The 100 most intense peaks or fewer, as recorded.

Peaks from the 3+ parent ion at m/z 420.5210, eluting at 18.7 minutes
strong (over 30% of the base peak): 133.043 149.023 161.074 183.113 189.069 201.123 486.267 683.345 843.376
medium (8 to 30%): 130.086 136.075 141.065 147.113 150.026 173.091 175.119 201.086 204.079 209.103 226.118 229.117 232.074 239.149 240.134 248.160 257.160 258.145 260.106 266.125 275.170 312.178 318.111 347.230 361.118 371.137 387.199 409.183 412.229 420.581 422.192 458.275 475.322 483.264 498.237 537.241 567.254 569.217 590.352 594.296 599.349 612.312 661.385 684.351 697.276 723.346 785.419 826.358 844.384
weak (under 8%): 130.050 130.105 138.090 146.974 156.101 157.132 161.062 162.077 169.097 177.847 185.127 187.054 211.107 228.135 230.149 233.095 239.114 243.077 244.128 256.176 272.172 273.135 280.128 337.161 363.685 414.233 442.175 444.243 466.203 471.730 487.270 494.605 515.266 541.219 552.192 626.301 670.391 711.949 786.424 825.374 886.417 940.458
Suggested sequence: GMEVC[+57.0215]AEAHQK
Chance of being right: 99%
Competing matches: n/a
Mods: carbamidomethylation on C5
Chemical formula: C50H82N16O18S2
Theoretical neutral mass: 1258.5434 Da
Bond coverage: 9 of 10
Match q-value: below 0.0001
Protein match: C-C motif chemokine 7 (Ccl7, Q03366)
Fragment ions: y(1) = 147.113 | y(2) = 275.170 | y(2)^2+ = 138.090 | y(3) = 412.229 | y(4) = 483.264 | y(5) = 612.312 | y(6) = 683.345 | y(7) = 843.376 | y(7)^2+ = 422.192 | y(8)^2+ = 471.730 | b(2) = 189.069 | b(3) = 318.111 | y(1)-NH3 = 130.086 | y(2)-H2O = 257.160 | y(2)-NH3 = 258.145 | y(5)-H2O = 594.296 | y(7)-H2O = 825.374 | a(2) = 161.074 | internal AHQ = 337.161 | internal C[+57.0215]AE = 361.118 | internal AEAH = 409.183 | internal EAHQ = 466.203 | C(cam) immonium = 133.043 | a(2) isotope = 162.077 | y(6) isotope = 684.351 | y(7) isotope = 844.384

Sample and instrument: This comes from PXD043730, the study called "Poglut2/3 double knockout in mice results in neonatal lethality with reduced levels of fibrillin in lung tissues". This sample is of Mus musculus origin. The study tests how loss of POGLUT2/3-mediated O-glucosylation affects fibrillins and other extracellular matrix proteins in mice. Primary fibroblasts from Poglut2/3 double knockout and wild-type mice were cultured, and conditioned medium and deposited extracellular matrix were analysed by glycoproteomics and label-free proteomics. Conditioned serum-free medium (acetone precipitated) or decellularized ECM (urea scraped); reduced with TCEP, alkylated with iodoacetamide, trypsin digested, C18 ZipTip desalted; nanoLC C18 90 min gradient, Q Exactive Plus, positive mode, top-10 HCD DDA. enzyme=trypsin. Fragmentation mode: HCD.